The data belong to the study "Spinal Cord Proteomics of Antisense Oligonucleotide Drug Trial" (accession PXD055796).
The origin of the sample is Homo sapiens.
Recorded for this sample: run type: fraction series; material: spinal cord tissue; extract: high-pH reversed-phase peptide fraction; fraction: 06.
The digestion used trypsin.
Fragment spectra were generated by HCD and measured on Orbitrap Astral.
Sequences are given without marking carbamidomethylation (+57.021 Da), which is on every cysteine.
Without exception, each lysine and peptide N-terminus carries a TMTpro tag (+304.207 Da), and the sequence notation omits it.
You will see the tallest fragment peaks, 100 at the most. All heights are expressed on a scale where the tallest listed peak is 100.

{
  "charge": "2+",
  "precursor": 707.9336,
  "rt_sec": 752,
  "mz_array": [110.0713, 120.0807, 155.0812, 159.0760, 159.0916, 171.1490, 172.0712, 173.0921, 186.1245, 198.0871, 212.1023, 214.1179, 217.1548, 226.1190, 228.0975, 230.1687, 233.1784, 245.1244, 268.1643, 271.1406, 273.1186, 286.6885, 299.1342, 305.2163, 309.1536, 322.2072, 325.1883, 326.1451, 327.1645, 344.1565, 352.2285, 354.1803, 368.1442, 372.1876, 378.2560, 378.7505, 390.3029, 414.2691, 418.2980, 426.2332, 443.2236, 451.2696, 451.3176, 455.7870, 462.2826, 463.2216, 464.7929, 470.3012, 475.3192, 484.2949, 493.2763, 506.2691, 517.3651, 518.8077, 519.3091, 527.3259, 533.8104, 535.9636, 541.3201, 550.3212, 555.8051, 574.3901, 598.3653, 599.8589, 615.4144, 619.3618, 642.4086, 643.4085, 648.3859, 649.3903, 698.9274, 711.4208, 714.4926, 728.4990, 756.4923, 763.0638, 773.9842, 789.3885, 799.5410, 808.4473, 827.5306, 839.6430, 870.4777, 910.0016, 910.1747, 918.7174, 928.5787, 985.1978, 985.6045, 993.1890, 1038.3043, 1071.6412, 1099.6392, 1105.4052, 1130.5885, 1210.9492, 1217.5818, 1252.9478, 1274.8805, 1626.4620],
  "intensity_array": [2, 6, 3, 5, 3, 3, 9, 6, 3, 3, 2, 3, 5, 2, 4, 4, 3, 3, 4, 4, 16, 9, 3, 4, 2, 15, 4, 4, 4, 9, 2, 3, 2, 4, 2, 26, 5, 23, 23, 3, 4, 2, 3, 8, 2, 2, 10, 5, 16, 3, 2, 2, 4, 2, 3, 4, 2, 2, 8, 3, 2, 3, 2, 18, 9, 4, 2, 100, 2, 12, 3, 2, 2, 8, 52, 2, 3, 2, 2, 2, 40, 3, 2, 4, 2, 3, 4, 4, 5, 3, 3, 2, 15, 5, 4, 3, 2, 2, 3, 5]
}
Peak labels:
  217.15 y2 +VV
  418.30 b1 +L
  475.32 b2 +G
  643.41 b4 +PA
  756.49 b5 +L
  827.53 b6 +A
  928.58 b7 +T
  985.60 b8 +G
  1099.64 b9 +N
  390.30 a1
  615.41 a4
  728.50 a5
  1071.64 a9
  698.93 p-H2O++
  226.12 internal GPA
  271.14 internal GNV
  273.12 internal TGN
  344.16 internal ATGN
  372.19 internal TGNV
  305.22 tag ion
Putative peptide: LGPALATGNVVV
Conf.: 99%
Molecular formula: C58[13C]7H112N14[15N]2O18; Cleavages seen: 9 of 11; Source protein: Aldehyde dehydrogenase, mitochondrial (ALDH2, P05091); Protein positions: 196-207; Protein's organism: Homo sapiens; Neutral mass: 1413.853 Da; Cleavage: one end was not made by the enzyme